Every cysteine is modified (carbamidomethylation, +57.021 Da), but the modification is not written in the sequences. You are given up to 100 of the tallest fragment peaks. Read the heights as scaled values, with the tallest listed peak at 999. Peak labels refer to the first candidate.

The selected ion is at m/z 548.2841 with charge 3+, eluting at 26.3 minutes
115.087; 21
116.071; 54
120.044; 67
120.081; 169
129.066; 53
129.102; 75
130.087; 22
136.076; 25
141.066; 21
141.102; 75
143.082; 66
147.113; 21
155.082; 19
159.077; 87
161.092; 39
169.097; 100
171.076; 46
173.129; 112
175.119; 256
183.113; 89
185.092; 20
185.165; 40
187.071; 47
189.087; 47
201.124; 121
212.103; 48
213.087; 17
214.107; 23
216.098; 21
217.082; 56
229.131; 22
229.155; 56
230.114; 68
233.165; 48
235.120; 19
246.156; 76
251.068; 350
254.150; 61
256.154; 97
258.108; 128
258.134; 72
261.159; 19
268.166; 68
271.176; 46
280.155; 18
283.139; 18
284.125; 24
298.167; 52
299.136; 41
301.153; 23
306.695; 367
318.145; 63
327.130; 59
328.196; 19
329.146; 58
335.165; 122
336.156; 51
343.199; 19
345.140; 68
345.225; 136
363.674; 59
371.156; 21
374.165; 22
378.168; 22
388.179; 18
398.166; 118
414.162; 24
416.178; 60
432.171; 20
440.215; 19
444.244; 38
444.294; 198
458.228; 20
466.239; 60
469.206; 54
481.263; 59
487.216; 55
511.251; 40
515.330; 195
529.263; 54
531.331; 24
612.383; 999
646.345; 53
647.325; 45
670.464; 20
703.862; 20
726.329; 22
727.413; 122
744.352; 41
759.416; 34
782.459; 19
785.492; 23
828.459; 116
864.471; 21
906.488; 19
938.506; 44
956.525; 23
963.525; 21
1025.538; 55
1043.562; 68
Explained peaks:
mz,ion
175.119,y1 +R
246.156,y2 +A
345.225,y3 +V
444.294,y4 +V
515.330,y5 +A
612.383,y6 +P
306.695,y6++
727.413,y7 +D
828.459,y8 +T
956.525,y10 +GA
201.124,b2 +IS
343.199,b4 +AA
458.228,b5 +D
529.263,b6 +A
744.352,b9 +ASG
229.131,y2-NH3
328.196,y3-NH3
938.506,y10-H2O
1025.538,y11-H2O
183.113,b2-H2O
254.150,b3-H2O
440.215,b5-H2O
511.251,b6-H2O
173.129,a2
115.087,int AA-CO
129.066,int GA
141.066,int SA-H2O
141.102,int PA-CO
143.082,int AA
159.077,int SA
169.097,int PA
185.092,int DP-CO
187.071,int AD
189.087,int TD-CO
212.103,int SAA-H2O
213.087,int DP
216.098,int ASG
217.082,int TD
230.114,int SAA
258.108,int AAD
268.166,int PAV
284.125,int DPA
329.146,int AADA
345.140,int SAAD
First choice: ISAADAASGATDPAVVAR
Reliability: 99%
Chemical formula: C68H115N21O26
Calculated monoisotopic mass: 1641.8322 Da
Bond coverage: 14 of 17
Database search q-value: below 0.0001
From protein: Peptidase, S1A (Chymotrypsin) subfamily (MXAN_1650, Q1DBS1)
Residues: 148-165
Neutral mass: 1641.830 Da
Order not shown by the fragments: I1-S2, A7-S8

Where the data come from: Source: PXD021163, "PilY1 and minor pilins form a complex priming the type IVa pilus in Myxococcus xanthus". Species sampled: Myxococcus xanthus DK 1622. The study asks how PilY1 and four minor pilins contribute to type IVa pilus extension in Myxococcus xanthus. Label-free proteomics was used on whole-cell extracts of cells grown on CTT agar and on pull-downs of tagged PilY1.3 or PilW3 against tagged GFP controls, to find interaction partners within the pilus machine. Conditions of this sample: strain: DK1622 derivative. Proteolysis: trypsin. Spectra from Q Exactive.